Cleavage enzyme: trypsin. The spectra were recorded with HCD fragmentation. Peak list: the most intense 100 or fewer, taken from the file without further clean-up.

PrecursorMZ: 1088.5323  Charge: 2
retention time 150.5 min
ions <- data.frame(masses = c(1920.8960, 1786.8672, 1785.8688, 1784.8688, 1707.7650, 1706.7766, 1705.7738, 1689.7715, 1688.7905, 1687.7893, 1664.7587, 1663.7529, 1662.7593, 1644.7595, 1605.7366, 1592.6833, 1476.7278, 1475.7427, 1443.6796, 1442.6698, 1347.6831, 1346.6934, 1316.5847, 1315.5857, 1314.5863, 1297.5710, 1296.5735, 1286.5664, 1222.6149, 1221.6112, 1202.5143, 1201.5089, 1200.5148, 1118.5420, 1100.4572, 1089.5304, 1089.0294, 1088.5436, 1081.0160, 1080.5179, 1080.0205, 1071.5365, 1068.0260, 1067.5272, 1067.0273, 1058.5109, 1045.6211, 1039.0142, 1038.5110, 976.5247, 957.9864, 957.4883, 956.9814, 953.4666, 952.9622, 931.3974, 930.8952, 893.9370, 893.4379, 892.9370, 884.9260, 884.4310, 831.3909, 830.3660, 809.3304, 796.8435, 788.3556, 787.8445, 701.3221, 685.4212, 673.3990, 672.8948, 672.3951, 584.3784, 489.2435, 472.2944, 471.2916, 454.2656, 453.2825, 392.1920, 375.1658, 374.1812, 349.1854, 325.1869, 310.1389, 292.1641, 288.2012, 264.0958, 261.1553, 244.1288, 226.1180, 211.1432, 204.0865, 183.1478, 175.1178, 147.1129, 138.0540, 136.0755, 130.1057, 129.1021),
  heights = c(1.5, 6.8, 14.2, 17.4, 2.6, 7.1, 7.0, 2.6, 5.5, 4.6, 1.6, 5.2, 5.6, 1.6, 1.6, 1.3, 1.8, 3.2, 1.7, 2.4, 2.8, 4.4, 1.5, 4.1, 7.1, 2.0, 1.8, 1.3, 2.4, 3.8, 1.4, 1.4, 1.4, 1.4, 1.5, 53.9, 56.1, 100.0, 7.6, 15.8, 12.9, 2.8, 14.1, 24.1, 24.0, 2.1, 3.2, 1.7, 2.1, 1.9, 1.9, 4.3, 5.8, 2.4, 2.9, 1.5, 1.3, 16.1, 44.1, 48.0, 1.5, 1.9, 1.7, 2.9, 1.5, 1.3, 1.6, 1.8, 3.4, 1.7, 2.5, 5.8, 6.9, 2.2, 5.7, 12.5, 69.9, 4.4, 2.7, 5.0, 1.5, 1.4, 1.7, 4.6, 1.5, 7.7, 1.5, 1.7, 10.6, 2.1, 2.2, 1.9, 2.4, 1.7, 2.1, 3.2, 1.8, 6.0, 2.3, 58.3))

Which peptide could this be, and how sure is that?
[+43.0058]-GYKPPDEGPSEYQTIPLNK
Certainty: 99%
Not ruled out: none

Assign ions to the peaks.
147.11 (y1), 261.16 (y2), 471.29 (y4), 584.38 (y5), 685.42 (y6), 1346.69 (y12), 1475.74 (y13), 1784.87 (y16), 892.94 (y16 2+), 956.98 (y17 2+), 1038.51 (y18 2+), 264.10 (b2), 392.19 (b3), 489.24 (b4), 701.32 (b6), 830.37 (b7), 1200.51 (b11), 1592.68 (b14), 796.84 (b14 2+), 1705.77 (b15), 129.10 (y1-H2O), 244.13 (y2-NH3), 453.28 (y4-H2O), 454.27 (y4-NH3), 884.43 (y16-NH3 2+), 374.18 (b3-H2O), 375.17 (b3-NH3), 787.84 (b14-H2O 2+), 1080.02 (parent-NH3 2+), 183.15 (internal IP-CO), 211.14 (internal IP), 292.16 (internal YK), 310.14 (internal PPD), 325.19 (internal PLN), 136.08 (imm. Y), 130.11 (y1-H2O 13C), 472.29 (y4 13C), 884.93 (y16-NH3 2+ 13C), 893.44 (y16 2+ 13C), 893.94 (y16 2+ 13C2), 957.49 (y17 2+ 13C), 957.99 (y17 2+ 13C2), 1039.01 (y18 2+ 13C), 1080.52 (parent-NH3 2+ 13C), 1081.02 (parent-NH3 2+ 13C2), 1201.51 (b11 13C), 1202.51 (b11 13C2), 1706.78 (b15 13C), 1785.87 (y16 13C), 1786.87 (y16 13C2)

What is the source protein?
COP9 signalosome complex subunit 5 (COPS5, Q92905), residues 192 to 210.

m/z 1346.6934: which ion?
The peak at m/z 1346.6934 is the ion y12, which here means the last 12 residues (GPSEYQTIPLNK), charge 1+.

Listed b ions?
b2, b3, b4, b6, b7, b11, b14 and b15.